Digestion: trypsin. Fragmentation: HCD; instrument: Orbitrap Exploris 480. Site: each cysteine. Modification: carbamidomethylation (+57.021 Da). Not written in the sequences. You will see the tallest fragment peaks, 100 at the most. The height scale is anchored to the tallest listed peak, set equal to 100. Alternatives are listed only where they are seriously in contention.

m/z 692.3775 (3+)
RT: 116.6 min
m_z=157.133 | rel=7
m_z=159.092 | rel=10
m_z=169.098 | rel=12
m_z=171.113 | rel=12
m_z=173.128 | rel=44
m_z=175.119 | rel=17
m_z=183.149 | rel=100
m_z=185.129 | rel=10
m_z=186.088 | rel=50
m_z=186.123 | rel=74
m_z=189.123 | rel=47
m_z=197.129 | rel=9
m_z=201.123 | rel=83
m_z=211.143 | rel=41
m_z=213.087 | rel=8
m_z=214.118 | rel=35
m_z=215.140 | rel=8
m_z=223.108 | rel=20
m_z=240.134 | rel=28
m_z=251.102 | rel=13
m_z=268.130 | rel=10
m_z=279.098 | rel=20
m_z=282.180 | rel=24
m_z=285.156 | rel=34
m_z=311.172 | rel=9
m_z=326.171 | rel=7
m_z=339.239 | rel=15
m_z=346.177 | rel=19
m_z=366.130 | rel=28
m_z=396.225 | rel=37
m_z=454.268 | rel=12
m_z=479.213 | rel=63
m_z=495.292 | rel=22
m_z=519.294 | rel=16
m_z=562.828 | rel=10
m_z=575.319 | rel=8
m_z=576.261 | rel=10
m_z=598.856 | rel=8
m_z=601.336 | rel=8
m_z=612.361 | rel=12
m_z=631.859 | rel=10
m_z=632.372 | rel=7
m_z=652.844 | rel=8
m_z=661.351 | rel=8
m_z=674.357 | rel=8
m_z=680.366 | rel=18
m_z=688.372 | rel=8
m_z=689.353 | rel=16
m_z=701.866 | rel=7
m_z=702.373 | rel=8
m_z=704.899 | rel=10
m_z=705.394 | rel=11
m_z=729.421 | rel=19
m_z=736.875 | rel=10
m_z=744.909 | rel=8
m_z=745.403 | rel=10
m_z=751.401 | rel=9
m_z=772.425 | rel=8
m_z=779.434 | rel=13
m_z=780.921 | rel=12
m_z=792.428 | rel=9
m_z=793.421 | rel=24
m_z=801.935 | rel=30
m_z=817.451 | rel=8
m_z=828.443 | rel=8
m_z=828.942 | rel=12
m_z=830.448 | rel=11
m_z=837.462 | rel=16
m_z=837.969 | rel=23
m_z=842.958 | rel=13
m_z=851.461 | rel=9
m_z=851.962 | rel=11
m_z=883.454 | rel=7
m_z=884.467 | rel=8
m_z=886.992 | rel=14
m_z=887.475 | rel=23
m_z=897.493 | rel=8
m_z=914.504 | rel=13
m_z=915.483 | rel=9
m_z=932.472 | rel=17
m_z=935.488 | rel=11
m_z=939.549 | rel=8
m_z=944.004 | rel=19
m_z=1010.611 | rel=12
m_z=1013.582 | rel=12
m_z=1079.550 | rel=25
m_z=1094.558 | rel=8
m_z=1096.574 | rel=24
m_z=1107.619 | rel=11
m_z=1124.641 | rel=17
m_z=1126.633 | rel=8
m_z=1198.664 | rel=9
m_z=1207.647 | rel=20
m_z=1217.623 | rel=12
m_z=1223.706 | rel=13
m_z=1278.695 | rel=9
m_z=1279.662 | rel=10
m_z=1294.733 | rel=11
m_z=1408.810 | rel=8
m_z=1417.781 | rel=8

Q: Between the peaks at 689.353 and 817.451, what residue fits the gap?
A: Observed difference: 128.098. Matching residue: lysine (K). Residue mass: 128.095.

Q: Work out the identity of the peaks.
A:
ion	m/z
y2 +VA	189.123
b2 +LS	201.123
b4 +YD	479.213
b5 +P	576.261
b6 +I	689.353
b7 +K	817.451
b8 +D	932.472
b9 +F	1079.550
b10 +K	1207.647
b11++ +P	652.844
b12 +I	1417.781
b13++ +A	744.909
b14++ +N	801.935
b15++ +V	851.461
b16++ +A	886.992
b17++ +N	944.004
y2-H2O	171.113
y3-H2O	285.156
y11-NH3	1126.633
b3-H2O	346.177
b14-NH3++	793.421
b15-NH3++	842.958
b17-NH3++	935.488
a2	173.128
a6	661.351
PIA internal	282.180
DPI internal	326.171
PIK internal	339.239
SYD internal	366.130
PIAN internal	396.225
DPIK internal	454.268
PIANV internal	495.292
KDFK internal	519.294
PIKDF internal	601.336
b15++ isotope	851.962

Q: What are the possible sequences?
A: LSYDPIKDFKPIANVANVA
Conf.: 99%

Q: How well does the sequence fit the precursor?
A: By calculation the m/z is 692.3772, which means an error of +0.4 ppm.

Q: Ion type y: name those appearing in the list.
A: y2.

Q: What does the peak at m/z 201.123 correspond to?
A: Peak at m/z 201.123, assigned b2: the first 2 residues (LS), charge 1+.